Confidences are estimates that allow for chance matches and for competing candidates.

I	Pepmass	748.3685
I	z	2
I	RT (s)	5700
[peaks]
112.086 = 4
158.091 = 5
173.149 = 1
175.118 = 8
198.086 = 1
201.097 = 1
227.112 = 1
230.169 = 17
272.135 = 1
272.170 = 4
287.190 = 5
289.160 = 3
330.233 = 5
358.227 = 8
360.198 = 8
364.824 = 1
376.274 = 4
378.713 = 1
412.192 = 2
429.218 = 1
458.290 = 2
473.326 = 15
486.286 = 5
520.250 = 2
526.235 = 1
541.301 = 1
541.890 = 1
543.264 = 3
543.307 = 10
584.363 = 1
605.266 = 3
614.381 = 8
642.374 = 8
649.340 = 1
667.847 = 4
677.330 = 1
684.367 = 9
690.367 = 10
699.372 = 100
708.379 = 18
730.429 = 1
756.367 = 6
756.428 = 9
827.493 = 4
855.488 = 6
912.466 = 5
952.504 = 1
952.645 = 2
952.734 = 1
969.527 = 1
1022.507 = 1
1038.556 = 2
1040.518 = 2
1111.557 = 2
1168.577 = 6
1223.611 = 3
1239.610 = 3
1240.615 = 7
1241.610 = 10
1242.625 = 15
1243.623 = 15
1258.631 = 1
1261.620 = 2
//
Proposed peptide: (+229.16)-GAQGVGGVGGS(+79.97)AGGR
Certainty: 99%
Monoisotopic mass: 1494.7143 Da
Backbone bonds with an ion: 10 of 14
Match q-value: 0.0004
Protein's organism: Chlamydomonas reinhardtii
Residues the ladder does not order: G6-V8
Ion assignments:
699.372: prec-98(2+)
230.169: tag ion
543.307: b4
175.118: y1
642.374: b5
360.198: y4
614.381: a5
358.227: b2
756.367: y10-98
855.488: b8
486.286: b3
912.466: y12-98
158.091: y1-17
287.190: b1
330.233: a2
827.493: a8
112.086: imm(R-17)
289.160: y3
605.266: y14(2+)
543.264: y7-98
458.290: a3
1111.557: y14-98
1040.518: y13-98
1038.556: b11-98
272.135: y3-17
969.527: b10
429.218: y5-98
952.504: b10-17

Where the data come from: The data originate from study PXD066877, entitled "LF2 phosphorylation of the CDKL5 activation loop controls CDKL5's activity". The biological source of the sample is Chlamydomonas reinhardtii. Sample conditions: method: TMT 6-plex, Q Exactive Plus. For digestion, trypsin was used. Fragmentation = HCD.